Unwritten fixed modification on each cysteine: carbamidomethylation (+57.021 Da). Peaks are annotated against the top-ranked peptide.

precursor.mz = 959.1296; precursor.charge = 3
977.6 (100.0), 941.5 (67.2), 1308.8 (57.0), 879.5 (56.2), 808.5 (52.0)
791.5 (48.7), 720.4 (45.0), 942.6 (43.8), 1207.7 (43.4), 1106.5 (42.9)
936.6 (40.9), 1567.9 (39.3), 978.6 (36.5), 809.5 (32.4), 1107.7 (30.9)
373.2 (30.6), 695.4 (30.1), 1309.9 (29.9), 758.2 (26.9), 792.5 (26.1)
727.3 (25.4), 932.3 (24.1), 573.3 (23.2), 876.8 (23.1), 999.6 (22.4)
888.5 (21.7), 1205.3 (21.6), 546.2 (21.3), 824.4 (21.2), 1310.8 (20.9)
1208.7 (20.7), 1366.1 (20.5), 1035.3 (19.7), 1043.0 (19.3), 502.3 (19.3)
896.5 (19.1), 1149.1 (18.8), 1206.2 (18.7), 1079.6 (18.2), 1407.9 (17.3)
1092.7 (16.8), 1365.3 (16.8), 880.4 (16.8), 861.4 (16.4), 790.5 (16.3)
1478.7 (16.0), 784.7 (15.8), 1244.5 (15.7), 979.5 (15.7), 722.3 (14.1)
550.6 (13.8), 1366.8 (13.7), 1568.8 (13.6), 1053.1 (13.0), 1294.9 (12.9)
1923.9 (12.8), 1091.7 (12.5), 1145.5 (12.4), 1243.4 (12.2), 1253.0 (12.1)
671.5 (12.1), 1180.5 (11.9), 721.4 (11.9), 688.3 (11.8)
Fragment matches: y3+ (373.2), y4+ (502.3), y5+ (573.3), y6+ (720.4), y7+ (791.5), y8+ (977.6), y9+ (1106.5), y10+ (1207.7), y12+ (1407.9), y13+ (1478.7), y23++ (1205.3), b6+ (695.4), b7+ (808.5), b8+ (879.5), b9+ (936.6), b16+ (1567.9), b16++ (784.7), b20++ (1043.0), b26++ (1365.3), b7-H2O+ (790.5), b8-H2O+ (861.4), b24-H2O++ (1243.4), y11+ or b25++ (1308.8), y6+ M+1 (721.4), y7+ M+1 (792.5), b7+ M+1 (809.5), b8+ M+1 (880.4), y8+ M+1 (978.6), y9+ M+1 (1107.7), y10+ M+1 (1208.7), b16+ M+1 (1568.8)
Peptide: AFTM(+15.99)DLIAGGTESSAVTTEWAM(+15.99)AELLK (confidence 0.99)
Elemental formula: C125H199N29O44S2
Calculated monoisotopic mass: 2874.3667 Da
Mass error: +0.1 ppm
Share of listed intensity explained: 59%
Observed mass: 2874.367 Da

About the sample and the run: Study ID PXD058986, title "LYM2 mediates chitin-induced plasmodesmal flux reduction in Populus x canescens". Biological source: Populus tremula x Populus alba. The study asks whether poplar LYM2 paralogs and PcLYM2-2 splice variants are made as proteins and bind chitin. Leaf protein extracts of soil-grown grey poplar were enriched on chitin magnetic beads, and the pull-downs were separated by SDS-PAGE, digested in-gel and analysed by LC-MS/MS; there is no control group. Sample conditions: strain: INRA 717-1B4; material: leaf; extract: chitin bead affinity pull-down, SDS-PAGE gel slice in-gel tryptic digest. The proteins were cleaved with trypsin. Instrument | LTQ Orbitrap Velos. Fragment m/z values are accurate only to about 0.5.